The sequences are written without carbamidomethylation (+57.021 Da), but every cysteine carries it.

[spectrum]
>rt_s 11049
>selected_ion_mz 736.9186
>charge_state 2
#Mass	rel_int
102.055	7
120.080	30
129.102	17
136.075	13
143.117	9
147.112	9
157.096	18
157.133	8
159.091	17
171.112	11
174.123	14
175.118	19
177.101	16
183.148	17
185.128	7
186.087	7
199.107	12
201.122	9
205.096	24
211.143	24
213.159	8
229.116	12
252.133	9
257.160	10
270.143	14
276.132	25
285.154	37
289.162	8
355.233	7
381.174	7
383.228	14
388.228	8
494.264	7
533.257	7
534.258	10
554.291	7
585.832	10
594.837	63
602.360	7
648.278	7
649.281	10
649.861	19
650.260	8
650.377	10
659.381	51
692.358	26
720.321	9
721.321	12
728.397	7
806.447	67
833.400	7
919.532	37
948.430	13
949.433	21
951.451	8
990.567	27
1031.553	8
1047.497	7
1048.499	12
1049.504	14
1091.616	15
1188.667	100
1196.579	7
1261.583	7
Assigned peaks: 175.118: y1+, 289.162: y2+, 388.228: y3+, 602.360: y5+, 659.381: y6+, 806.447: y7+, 919.532: y8+, 990.567: y9+, 1091.616: y10+, 1188.667: y11+, 594.837: y11++, 157.096: b2+, 285.154: b3+, 554.291: b6+, 585.832: y11-H2O++, 649.861: y12-H2O++, 129.102: a2+, 257.160: a3+, 728.397: parent-NH3++, 157.133: int AL-CO, 171.112: int PT-CO, 177.101: int FG-CO, 185.128: int AL, 186.087: int GQ, 199.107: int PT, 205.096: int FG, 213.159: int LV, 252.133: int PTA-H2O, 270.143: int PTA, 383.228: int PTAL, 120.080: immonium F
ID: VGQPTALFGTLVNR
Est. probability: 90%
Modifications: none | Monoisotopic mass: 1471.8147 Da | Mass error: +5.4 ppm | Share of listed intensity explained: 65% | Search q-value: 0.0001 | Neutral mass: 1471.823 Da | Stretches of unproven order: V1-G2, T10-L11

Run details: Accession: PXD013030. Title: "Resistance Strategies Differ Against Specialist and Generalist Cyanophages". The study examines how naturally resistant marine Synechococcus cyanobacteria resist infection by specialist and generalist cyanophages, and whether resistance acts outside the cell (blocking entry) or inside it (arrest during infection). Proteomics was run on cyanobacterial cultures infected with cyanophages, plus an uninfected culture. Sample conditions: organism: Synechococcus; treatment: cyanophage infection. Cleaved with trypsin. Fragment spectra were generated by HCD and measured on Q Exactive.